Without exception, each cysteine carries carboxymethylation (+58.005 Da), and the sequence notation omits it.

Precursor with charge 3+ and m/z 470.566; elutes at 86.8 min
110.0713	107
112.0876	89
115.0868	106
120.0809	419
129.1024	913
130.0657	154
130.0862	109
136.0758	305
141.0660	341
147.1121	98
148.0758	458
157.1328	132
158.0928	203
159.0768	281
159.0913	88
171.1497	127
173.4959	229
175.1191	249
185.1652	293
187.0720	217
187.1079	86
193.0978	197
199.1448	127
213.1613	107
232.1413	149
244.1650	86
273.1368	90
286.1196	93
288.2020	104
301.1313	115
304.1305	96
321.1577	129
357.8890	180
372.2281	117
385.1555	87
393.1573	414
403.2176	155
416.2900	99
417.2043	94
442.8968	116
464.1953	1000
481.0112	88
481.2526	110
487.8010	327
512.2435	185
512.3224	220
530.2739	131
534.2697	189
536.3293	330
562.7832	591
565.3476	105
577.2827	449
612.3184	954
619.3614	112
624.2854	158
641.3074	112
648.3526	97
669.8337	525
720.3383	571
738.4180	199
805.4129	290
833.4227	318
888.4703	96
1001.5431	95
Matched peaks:
m/z 175.1191: y(1)
m/z 232.1413: y(2)
m/z 393.1573: y(3)
m/z 464.1953: y(4)
m/z 577.2827: y(5)
m/z 481.2526: y(8) 2+
m/z 562.7832: y(9) 2+
m/z 612.3184: y(10) 2+
m/z 669.8337: y(11) 2+
m/z 187.0720: b(2)
m/z 720.3383: b(6)
m/z 833.4227: b(7)
m/z 158.0928: y(1)-NH3
m/z 159.0768: a(2)
m/z 534.2697: DVYR internal
m/z 112.0876: immonium R-NH3
m/z 136.0758: immonium Y
Putative IDs:
* ADVYRDILACGR: confident, 99%
PTMs: only the fixed ones
Formula: C59H96N18O20S
Monoisotopic mass: 1408.6769 Da
Intensity explained: 45%
Bonds covered: 10 of 11
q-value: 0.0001

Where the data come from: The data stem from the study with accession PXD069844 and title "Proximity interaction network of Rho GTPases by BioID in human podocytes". The sample was taken from Homo sapiens. Proteins were digested with trypsin. The mass spectrometer used for acquisition was Orbitrap Fusion.